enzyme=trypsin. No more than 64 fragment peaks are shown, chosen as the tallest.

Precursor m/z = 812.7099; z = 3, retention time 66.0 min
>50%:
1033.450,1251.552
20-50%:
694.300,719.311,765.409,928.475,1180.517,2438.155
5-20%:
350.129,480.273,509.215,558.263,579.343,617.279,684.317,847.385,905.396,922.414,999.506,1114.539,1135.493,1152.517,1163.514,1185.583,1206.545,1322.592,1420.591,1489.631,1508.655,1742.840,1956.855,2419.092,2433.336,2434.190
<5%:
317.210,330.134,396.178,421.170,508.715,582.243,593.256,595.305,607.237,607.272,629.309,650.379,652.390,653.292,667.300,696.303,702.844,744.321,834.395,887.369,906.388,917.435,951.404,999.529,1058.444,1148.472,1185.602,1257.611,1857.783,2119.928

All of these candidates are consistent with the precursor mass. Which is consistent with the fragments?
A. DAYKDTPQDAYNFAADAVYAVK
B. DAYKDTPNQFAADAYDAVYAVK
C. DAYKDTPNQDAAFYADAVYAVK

B, DAYKDTPNQFAADAYDAVYAVK. The b and y ions that match come to 12 for A, 23 for B and 17 for C.

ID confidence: high
Peak annotations:
| m/z | ion |
|---|---|
| 317.210 | y3 |
| 350.129 | b3 |
| 396.178 | b7++ |
| 421.170 | internal-ADAY |
| 480.273 | y4 |
| 508.715 | b9-NH3++ |
| 558.263 | internal-PNQFA |
| 579.343 | y5 |
| 582.243 | b10-NH3++ |
| 593.256 | b5 |
| 617.279 | b11-H2O++ |
| 650.379 | y6 |
| 653.292 | b12-NH3++ |
| 694.300 | b6 |
| 719.311 | b13++ |
| 765.409 | y7 |
| 887.369 | b8-H2O |
| 905.396 | b8 |
| 928.475 | y8 |
| 999.506 | y9 |
| 1033.450 | b9 |
| 1114.539 | y10 |
| 1152.517 | y21-NH3++ |
| 1163.514 | b10-NH3 |
| 1180.517 | b10 |
| 1185.583 | y11 |
| 1251.552 | b11 |
| 1322.592 | b12 |
| 1420.591 | b13-NH3 |
| 1508.655 | b14 |
| 1742.840 | y16 |
| 1857.783 | b17 |
| 1956.855 | b18 |
| 2119.928 | b19 |